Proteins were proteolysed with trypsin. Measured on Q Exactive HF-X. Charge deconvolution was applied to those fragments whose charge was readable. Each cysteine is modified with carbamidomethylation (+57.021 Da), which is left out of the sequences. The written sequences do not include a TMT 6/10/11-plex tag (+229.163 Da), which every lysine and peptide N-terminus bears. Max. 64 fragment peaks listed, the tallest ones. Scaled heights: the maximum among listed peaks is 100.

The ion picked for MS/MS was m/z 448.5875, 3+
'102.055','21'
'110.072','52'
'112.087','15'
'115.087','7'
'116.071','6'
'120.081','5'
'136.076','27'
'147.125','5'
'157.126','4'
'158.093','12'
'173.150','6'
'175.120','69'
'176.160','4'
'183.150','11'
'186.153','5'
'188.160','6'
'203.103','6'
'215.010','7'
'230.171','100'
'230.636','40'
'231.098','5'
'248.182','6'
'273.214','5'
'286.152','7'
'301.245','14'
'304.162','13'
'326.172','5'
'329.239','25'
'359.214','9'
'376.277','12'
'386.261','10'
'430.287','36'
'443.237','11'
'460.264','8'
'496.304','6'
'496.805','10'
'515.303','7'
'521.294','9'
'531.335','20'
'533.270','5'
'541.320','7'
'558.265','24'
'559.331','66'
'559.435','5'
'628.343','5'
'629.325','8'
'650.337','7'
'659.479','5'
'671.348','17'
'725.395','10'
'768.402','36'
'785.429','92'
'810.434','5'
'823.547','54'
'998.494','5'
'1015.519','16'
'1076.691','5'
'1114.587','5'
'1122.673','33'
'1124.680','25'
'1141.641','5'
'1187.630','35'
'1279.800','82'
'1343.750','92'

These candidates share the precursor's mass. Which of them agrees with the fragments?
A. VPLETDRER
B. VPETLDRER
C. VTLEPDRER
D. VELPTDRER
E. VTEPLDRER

E
In terms of matched b and y ions, the counts are 6 for A, 6 for B, 7 for C, 6 for D and 9 for E.

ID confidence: secure
Fragment ions:
102.055 imm(E)
112.087 imm(R-NH3)
158.093 y_1-NH3+
175.120 y_1+
203.103 internal TE-CO
230.171 whole tag
230.636 y_3++
231.098 internal TE
286.152 y_2-H2O+
301.245 a_1+
304.162 y_2+
326.172 internal PLD
329.239 b_1+
430.287 b_2+
443.237 y_3-NH3+
460.264 y_3+
531.335 a_3+
541.320 b_3-H2O+
558.265 y_4-NH3+
559.331 b_3+
671.348 y_5-NH3+
768.402 y_6-NH3+
785.429 y_6+
998.494 y_8-NH3+
1015.519 y_8+
1343.750 p+